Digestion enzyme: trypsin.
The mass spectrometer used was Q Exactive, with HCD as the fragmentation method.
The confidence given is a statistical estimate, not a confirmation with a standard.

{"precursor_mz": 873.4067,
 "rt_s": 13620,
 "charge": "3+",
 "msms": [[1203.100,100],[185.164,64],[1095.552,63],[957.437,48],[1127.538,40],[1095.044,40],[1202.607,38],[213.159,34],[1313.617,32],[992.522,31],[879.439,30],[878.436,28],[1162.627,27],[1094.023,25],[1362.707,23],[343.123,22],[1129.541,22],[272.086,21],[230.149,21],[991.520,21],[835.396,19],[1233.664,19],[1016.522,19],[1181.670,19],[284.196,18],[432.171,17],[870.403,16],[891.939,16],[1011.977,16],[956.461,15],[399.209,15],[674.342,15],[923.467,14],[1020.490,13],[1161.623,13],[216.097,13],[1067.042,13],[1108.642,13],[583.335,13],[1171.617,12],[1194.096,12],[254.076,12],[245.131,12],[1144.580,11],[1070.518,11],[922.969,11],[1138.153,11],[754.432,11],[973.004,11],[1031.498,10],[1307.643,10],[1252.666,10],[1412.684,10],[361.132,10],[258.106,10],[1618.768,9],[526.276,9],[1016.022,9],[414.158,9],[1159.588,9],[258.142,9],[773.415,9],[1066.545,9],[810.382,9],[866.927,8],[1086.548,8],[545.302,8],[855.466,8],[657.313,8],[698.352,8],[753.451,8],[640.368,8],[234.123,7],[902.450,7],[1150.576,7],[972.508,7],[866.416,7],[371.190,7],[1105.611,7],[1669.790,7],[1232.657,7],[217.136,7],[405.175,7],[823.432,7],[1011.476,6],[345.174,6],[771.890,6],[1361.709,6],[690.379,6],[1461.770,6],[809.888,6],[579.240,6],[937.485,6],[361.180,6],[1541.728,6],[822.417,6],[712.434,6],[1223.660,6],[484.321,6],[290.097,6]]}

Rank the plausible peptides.
- DSSAAFQELGAEVWGISGDDAISHR	high, 99%

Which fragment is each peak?
258.106: internal-GAE, 258.142: internal-GIS, 272.086: b3-H2O, 290.097: b3, 343.123: b4-H2O, 361.132: b4, 371.190: internal-QEL, 399.209: y3, 405.175: internal-FQE, 414.158: b5-H2O, 432.171: b5, 579.240: b6, 657.313: y12^2, 698.352: y6, 835.396: y16^2, 870.403: y8, 891.939: y17^2, 956.461: y18^2, 957.437: y9, 1011.476: y19-H2O^2, 1011.977: y19-NH3^2, 1020.490: y19^2, 1070.518: y10, 1094.023: y20^2, 1127.538: y11, 1129.541: y21^2, 1313.617: y12, 1412.684: y13, 1541.728: y14, 1669.790: y16
Probably mixed in: VALVEAGIIGMTVSEVR (2+), giving 284.196: b3, 640.368: b7, 690.379: y6, 753.451: b8, 878.436: y8, 991.520: y9, 1161.623: y11, 1232.657: y12, 1361.709: y13